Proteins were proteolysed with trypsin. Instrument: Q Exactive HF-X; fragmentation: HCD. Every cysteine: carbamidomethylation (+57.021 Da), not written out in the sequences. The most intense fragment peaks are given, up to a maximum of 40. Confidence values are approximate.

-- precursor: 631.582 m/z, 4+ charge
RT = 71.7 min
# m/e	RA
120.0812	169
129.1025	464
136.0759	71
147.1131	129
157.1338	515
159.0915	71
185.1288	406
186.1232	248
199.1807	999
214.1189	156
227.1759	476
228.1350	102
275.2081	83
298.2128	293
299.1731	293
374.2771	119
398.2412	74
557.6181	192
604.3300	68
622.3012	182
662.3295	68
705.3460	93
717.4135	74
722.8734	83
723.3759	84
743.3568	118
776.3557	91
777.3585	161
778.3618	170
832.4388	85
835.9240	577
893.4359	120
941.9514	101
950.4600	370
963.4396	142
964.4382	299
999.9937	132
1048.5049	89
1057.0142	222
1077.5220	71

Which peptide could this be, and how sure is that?
IIAINVNDPEAEKFHDIDDVKK [99%]

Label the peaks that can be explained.
120.0812 = imm F, 129.1025 = y1-H2O, 147.1131 = y1, 157.1338 = internal IA-CO, 185.1288 = internal IA, 186.1232 = internal NV-CO, 199.1807 = a2, 214.1189 = internal NV, 227.1759 = b2, 228.1350 = internal IN, 275.2081 = y2, 298.2128 = b3, 299.1731 = internal AIN, 374.2771 = y3, 398.2412 = internal AINV, 557.6181 = y14^3, 604.3300 = y5, 717.4135 = y6, 722.8734 = y12^2, 723.3759 = y12^2+i, 832.4388 = y7, 835.9240 = y14^2, 893.4359 = y15^2, 941.9514 = y16-NH3^2, 950.4600 = y16^2, 999.9937 = y17^2, 1048.5049 = y18-NH3^2, 1057.0142 = y18^2

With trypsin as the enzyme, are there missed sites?
2 (after K13 and K21).

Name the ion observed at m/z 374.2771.
Peak m/z 374.2771 -> y3: the last 3 residues (VKK), charge 1+.

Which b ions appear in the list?
b2 and b3.